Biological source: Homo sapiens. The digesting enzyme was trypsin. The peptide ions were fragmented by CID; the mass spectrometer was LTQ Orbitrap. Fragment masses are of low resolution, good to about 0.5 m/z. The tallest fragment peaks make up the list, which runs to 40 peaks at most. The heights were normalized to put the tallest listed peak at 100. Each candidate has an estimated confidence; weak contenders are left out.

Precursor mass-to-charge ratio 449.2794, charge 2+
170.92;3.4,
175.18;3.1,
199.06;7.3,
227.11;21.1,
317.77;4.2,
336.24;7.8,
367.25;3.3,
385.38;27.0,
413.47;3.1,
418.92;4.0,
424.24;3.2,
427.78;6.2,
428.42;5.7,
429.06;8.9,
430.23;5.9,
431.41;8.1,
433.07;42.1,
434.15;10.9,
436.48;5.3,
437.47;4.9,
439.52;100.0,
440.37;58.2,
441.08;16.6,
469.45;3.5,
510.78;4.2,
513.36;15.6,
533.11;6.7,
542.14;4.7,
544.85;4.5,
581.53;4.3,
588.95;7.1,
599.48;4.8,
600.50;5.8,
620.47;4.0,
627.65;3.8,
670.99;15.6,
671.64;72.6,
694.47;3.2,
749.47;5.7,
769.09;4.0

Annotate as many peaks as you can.
175.18 y1 | 600.50 y5 | 671.64 y6 | 227.11 b2 | 385.38 y3 or b4 | 513.36 y4 or b5

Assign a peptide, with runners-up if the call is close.
LLASQPLR, 99%

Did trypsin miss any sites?
It has none.

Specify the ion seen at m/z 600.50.
At m/z 600.50: y5, corresponding to the last 5 residues (SQPLR), charge 1+.